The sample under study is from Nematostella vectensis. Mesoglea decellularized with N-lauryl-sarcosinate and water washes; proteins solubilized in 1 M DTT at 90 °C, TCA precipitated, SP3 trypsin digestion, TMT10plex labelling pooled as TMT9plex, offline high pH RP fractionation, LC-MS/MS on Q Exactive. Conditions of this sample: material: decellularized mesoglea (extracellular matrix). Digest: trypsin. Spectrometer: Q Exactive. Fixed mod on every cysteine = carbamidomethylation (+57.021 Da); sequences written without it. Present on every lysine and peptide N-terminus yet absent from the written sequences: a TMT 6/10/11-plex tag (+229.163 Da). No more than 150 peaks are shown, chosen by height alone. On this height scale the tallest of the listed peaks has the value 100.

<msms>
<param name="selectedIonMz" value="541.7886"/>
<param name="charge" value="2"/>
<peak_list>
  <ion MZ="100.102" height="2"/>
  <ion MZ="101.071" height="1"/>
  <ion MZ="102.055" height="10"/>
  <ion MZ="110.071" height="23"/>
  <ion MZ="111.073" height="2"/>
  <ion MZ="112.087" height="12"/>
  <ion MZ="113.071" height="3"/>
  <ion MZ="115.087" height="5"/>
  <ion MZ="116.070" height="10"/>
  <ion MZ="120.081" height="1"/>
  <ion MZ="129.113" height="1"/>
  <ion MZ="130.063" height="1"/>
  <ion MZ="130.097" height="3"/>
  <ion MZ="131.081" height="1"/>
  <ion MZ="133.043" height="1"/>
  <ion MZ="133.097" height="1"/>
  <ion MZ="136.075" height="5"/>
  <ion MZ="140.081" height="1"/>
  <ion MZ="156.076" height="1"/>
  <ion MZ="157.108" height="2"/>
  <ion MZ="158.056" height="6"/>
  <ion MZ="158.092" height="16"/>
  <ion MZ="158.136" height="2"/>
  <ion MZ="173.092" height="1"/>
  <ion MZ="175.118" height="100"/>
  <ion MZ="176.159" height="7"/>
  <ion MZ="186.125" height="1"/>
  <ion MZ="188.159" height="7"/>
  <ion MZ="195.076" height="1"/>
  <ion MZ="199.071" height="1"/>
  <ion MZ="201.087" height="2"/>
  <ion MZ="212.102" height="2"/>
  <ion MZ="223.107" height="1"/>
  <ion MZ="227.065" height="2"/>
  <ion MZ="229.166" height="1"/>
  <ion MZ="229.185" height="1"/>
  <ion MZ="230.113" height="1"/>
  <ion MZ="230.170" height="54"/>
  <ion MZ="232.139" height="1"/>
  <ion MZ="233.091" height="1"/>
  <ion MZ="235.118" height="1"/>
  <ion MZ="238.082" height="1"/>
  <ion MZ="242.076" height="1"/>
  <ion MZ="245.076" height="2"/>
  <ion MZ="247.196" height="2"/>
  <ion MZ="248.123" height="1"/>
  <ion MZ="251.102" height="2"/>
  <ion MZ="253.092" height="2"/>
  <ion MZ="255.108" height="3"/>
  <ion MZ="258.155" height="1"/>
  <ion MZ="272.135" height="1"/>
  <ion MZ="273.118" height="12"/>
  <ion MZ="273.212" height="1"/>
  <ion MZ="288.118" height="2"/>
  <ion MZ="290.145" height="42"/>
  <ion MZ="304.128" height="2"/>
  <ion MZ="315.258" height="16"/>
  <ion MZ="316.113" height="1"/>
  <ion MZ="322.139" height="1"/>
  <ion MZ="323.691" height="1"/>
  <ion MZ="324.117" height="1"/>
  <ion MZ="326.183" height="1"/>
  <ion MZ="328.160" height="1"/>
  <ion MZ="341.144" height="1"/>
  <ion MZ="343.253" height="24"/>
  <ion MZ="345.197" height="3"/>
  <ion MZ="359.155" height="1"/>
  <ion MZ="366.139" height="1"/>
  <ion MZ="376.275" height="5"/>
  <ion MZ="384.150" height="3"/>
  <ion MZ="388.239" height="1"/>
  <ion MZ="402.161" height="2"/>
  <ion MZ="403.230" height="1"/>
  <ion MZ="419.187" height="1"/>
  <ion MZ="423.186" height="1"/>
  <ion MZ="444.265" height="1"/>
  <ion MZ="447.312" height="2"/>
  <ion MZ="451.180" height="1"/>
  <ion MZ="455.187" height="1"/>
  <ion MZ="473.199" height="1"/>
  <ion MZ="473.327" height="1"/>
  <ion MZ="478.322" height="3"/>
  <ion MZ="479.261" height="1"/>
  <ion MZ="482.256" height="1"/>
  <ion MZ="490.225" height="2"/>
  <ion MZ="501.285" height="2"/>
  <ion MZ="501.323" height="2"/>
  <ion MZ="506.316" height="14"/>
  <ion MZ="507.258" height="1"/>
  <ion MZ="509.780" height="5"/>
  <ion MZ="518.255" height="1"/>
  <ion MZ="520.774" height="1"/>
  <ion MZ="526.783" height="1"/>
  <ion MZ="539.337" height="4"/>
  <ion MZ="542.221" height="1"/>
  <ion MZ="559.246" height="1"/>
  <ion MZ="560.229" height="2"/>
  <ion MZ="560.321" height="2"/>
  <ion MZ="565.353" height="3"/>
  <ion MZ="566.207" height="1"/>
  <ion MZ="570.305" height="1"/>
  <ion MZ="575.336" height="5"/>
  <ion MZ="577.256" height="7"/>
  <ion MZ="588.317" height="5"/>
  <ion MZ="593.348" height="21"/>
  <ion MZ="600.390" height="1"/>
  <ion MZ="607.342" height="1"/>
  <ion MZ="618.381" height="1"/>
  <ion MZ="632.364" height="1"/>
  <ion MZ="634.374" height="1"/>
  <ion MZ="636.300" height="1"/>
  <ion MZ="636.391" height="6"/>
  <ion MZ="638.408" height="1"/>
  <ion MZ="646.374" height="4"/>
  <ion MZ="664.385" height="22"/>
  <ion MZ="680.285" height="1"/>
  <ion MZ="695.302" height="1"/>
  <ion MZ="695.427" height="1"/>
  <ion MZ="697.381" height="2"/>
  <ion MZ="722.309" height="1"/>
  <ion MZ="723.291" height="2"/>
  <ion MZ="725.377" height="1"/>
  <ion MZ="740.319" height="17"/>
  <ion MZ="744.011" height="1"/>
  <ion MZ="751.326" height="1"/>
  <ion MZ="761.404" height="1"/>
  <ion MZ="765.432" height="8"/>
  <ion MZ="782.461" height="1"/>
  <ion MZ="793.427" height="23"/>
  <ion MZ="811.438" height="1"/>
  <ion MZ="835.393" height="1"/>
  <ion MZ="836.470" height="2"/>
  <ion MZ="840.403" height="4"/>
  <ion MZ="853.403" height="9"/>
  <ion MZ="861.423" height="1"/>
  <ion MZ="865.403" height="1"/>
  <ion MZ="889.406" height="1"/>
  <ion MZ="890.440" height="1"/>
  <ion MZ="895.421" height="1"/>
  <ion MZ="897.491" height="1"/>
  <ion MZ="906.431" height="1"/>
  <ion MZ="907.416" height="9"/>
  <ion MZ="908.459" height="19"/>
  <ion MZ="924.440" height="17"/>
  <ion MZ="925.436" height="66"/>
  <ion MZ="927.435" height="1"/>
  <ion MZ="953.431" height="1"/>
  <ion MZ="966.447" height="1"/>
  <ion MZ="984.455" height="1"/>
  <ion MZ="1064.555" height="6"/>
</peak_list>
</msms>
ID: LYSAEDR (confidence 99%)
Precursor error: +1.8 ppm
Matched intensity: 63%
Species: Nematostella vectensis
Precursor neutral mass: 1081.563 Da
Residues whose order the peaks leave open: none
Interpreted peaks:
| m/z | ion |
|---|---|
| 102.055 | E immonium |
| 112.087 | R-NH3 immonium |
| 129.113 | R immonium |
| 136.075 | Y immonium |
| 157.108 | y1-H2O |
| 158.092 | y1-NH3 |
| 173.092 | internal AE-CO |
| 175.118 | y1 |
| 201.087 | internal AE |
| 223.107 | internal YS-CO |
| 227.065 | internal ED-H2O |
| 230.170 | cleaved tag |
| 233.091 | internal YS-H2O |
| 245.076 | internal ED |
| 251.102 | internal YS |
| 272.135 | y2-H2O |
| 273.118 | y2-NH3 |
| 288.118 | internal SAE |
| 290.145 | y2 |
| 304.128 | internal YSA-H2O |
| 315.258 | a1 |
| 316.113 | internal AED |
| 322.139 | internal YSA |
| 343.253 | b1 |
| 402.161 | y3-NH3 |
| 419.187 | y3 |
| 451.180 | internal YSAE |
| 473.199 | y4-NH3 |
| 478.322 | a2 |
| 490.225 | y4 |
| 506.316 | b2 |
| 559.246 | y5-H2O |
| 560.229 | y5-NH3 |
| 565.353 | a3 |
| 575.336 | b3-H2O |
| 577.256 | y5 |
| 593.348 | b3 |
| 636.391 | a4 |
| 646.374 | b4-H2O |
| 664.385 | b4 |
| 722.309 | y6-H2O |
| 723.291 | y6-NH3 |
| 740.319 | y6 |
| 765.432 | a5 |
| 793.427 | b5 |
| 890.440 | b6-H2O |
| 908.459 | b6 |